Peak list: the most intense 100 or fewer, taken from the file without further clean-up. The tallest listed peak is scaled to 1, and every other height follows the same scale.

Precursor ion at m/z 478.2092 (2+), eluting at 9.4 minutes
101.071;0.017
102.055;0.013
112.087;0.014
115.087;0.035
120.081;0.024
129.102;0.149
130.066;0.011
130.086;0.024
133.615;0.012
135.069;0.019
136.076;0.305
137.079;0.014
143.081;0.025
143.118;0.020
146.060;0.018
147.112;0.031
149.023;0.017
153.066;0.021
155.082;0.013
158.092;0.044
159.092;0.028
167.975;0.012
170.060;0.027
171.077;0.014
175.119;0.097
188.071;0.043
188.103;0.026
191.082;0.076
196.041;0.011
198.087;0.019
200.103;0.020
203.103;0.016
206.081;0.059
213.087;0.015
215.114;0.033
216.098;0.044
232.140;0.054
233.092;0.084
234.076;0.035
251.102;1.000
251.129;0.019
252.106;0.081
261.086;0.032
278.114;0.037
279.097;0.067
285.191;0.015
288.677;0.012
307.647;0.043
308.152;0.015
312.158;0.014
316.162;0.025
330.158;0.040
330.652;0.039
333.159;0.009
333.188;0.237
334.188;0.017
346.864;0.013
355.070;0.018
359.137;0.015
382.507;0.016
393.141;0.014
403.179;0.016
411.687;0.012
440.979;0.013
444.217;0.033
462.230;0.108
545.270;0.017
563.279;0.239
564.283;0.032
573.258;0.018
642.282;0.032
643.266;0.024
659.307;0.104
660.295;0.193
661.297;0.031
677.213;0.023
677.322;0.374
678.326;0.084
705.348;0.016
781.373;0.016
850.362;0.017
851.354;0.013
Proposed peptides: {"DYNTETGR": "confident, 99%"}
PTMs: none
Molecular formula: C38H58N12O17
Matched intensity: 74%
Bond coverage: 6 of 7
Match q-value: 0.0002
Protein's organism: Salmo salar
Observed mass: 954.404 Da
Order not fixed by the main ion series: D1-Y2
Ions assigned:
m/z 175.119: y1 +R
m/z 232.140: y2 +G
m/z 333.188: y3 +T
m/z 462.230: y4 +E
m/z 563.279: y5 +T
m/z 677.322: y6 +N
m/z 279.097: b2 +DY
m/z 393.141: b3 +N
m/z 158.092: y1-NH3
m/z 215.114: y2-NH3
m/z 316.162: y3-NH3
m/z 444.217: y4-H2O
m/z 545.270: y5-H2O
m/z 659.307: y6-H2O
m/z 660.295: y6-NH3
m/z 330.158: y6-H2O²⁺
m/z 330.652: y6-NH3²⁺
m/z 411.687: y7-H2O²⁺
m/z 261.086: b2-H2O
m/z 251.102: a2
m/z 188.103: internal NT-CO
m/z 198.087: internal NT-H2O
m/z 216.098: internal NT
m/z 278.114: internal YN
m/z 102.055: imm. E
m/z 112.087: imm. R-NH3
m/z 136.076: imm. Y
m/z 137.079: imm. Y M+1
m/z 252.106: a2 M+1
m/z 334.188: y3 M+1
m/z 564.283: y5 M+1
m/z 661.297: y6-NH3 M+1
m/z 678.326: y6 M+1

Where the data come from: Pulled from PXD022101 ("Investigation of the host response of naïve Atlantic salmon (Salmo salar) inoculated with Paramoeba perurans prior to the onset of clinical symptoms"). The analysed material came from Salmo salar. Naive Atlantic salmon were challenged with the amoeba Paramoeba perurans, the cause of amoebic gill disease, and gill and serum were sampled from unchallenged controls and at 2, 3, 4, 7, 9, 11 and 14 days post-inoculation (four fish per timepoint). Label-free proteomics compared each timepoint with naive controls to characterise the early host immune response. This deposit holds serum runs only. Sample details: material: blood serum. Enzymatic digestion was performed using trypsin. The mass spectrometer used was Q Exactive, with HCD as the fragmentation method.